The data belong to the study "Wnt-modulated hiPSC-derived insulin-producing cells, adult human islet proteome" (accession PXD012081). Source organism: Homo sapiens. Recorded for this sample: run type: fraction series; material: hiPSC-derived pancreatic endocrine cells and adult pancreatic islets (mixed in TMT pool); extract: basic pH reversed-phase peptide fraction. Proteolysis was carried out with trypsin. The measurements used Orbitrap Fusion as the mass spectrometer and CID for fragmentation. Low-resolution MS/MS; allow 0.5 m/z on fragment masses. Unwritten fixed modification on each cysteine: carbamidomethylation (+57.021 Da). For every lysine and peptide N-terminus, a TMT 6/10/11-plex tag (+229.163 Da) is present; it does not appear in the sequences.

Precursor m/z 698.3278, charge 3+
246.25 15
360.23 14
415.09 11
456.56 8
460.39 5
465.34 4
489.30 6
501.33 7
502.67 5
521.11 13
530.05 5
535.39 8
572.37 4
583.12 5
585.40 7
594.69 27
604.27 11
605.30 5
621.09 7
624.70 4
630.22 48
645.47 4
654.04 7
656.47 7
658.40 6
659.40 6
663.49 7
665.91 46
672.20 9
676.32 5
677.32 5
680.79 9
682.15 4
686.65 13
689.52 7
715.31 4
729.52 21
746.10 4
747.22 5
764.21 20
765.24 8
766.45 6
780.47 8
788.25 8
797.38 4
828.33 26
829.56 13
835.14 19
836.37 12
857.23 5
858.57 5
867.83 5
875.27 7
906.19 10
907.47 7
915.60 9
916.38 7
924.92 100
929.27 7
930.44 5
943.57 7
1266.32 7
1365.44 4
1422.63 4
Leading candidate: ETPTGLTEEAACDEGQR [confident]
Mods: only the fixed ones
Monoisotopic mass: 2091.9582 Da
Mass error: +1.6 ppm
Share of listed intensity explained: 34%
Protein: Ankyrin-2 (ANK2, Q01484)
Position in protein: 2338-2354
Protein's organism: Homo sapiens
Observed mass: 2091.962 Da
Residues whose order the peaks leave open: E1-T4, G15-R17
Labelled peaks: b10^2 (630.22); b9^2 (594.69); b6 (828.33); y6 (764.21); y7 (835.14); y3 (360.23); b8-H2O^2 or b8-NH3^2 (521.11); y5 (604.27); y8 (906.19); y12-H2O^2 (680.79); y6 iso1 (765.24); b7 (929.27); y4 (489.30); b4 (658.40); y5 iso1 (605.30); y6-NH3 (747.22); y6-H2O (746.10); b5 (715.31)